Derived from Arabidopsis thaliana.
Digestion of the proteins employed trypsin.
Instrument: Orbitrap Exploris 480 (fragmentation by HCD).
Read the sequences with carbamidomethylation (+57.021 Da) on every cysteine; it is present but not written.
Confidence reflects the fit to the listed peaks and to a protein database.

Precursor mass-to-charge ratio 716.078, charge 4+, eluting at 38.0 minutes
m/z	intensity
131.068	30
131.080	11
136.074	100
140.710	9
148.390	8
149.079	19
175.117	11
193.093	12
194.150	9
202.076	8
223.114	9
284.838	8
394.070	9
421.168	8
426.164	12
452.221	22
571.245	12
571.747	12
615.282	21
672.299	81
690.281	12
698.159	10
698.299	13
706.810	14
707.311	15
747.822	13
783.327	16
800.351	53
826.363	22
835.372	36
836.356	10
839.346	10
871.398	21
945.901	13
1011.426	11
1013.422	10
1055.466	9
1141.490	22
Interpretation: SNSHYTSVHQPSSVTGYGTAQGYYNR
Certainty: 90%
Modified residues: none
Theoretical neutral mass: 2860.2801 Da
Bonds covered: 10 of 25
Order not fixed by the main ion series: S1-H4, Y5-T6, S7-Q10, P11-S13, V14-G16, Y17-T19, A20-Q21, Y24-N25
Annotation: {"imm(Y)": 136.074, "y(1)+": 175.117, "b(4)+": 426.164, "y(3)+": 452.221, "b(10)++": 571.245, "b(10)++ M+1": 571.747, "y(4)+": 615.282, "y(5)+": 672.299, "b(6)+": 690.281, "b(13)-NH3++": 698.299, "b(13)++": 706.810, "b(13)++ M+1": 707.311, "b(14)-NH3++": 747.822, "y(6)-NH3+": 783.327, "b(16)-H2O++": 826.363, "b(16)++": 835.372, "y(7)+": 871.398, "b(10)+": 1141.490}